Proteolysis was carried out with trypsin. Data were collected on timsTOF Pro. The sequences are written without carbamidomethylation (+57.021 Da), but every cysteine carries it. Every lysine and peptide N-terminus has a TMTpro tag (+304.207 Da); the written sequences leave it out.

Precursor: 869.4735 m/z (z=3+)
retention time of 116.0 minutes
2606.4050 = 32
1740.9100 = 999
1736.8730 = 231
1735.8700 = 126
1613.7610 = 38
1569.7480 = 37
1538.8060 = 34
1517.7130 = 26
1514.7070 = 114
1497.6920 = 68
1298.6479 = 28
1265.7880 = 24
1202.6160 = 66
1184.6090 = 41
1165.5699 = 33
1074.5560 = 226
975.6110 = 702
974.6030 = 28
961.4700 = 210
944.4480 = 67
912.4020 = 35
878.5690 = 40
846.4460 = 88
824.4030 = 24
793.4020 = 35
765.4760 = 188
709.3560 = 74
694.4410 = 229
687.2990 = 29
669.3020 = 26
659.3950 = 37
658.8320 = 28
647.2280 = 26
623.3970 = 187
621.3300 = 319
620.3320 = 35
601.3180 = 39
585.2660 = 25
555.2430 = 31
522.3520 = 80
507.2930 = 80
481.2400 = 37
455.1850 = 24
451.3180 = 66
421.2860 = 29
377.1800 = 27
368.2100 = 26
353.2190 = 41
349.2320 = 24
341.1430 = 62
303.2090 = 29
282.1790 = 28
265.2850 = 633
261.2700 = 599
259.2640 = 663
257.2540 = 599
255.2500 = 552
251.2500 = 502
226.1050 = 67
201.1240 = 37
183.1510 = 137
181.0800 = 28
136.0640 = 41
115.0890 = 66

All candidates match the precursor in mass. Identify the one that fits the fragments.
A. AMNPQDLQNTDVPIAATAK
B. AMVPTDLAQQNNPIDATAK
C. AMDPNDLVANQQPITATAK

Choice A (AMNPQDLQNTDVPIAATAK). Matched b and y ions: 13 for A, 5 for B and 5 for C.

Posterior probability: 99%
Peak annotations: internal-PIA (282.1790) | internal-PQD (341.1430) | internal-PIAA (353.2190) | y1 (451.3180) | internal-NPQD (455.1850) | b2 (507.2930) | y2 (522.3520) | b3 (621.3300) | y3 (623.3970) | y4 (694.4410) | y5 (765.4760) | b5 (846.4460) | y6 (878.5690) | b6-NH3 (944.4480) | b6 (961.4700) | y7 (975.6110) | b7 (1074.5560) | b8-H2O (1184.6090) | b8 (1202.6160) | b9-H2O (1298.6479) | b11-H2O (1514.7070) | b12-H2O (1613.7610) | p (2606.4050)